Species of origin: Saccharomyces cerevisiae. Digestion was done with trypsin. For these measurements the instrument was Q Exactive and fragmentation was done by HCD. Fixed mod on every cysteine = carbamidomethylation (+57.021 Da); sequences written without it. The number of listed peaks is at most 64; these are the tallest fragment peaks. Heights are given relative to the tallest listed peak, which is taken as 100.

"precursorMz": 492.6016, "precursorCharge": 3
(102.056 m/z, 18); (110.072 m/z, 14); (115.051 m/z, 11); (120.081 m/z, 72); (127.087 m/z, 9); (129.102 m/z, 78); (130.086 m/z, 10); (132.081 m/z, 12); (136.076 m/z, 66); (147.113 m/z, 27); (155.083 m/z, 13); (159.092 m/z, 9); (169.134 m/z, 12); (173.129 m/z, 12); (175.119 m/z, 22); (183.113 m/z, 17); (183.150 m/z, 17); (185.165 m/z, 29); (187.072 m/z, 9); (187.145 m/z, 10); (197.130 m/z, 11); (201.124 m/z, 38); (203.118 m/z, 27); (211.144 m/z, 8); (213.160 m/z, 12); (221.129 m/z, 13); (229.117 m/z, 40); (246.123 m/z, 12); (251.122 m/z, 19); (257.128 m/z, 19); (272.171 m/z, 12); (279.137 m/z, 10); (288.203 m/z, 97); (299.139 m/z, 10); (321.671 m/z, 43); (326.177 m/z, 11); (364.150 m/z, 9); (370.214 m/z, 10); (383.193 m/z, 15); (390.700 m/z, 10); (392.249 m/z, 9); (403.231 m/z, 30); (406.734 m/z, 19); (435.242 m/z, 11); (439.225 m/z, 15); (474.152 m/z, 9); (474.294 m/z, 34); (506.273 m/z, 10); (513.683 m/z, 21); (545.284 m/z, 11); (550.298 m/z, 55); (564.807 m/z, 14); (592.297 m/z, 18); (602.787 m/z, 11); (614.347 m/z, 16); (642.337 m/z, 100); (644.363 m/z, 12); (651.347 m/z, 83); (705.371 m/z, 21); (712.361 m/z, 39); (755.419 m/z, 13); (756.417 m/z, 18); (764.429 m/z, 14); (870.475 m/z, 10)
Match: NSKPVGELTFDLR
Conf.: 99%
Calculated mass: 1474.7780 Da
Mass error: +3.4 ppm
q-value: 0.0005
Observed mass: 1474.783 Da
Labelled peaks:
ion	m/z
immonium E	102.056
immonium F	120.081
y1	175.119
y2	288.203
y5²⁺	326.177
int. TFD	364.150
int. PVGE	383.193
y3	403.231
y4	550.298
y10-H2O²⁺	564.807
b12-H2O²⁺	642.337
y5	651.347
b7	712.361
y6	764.429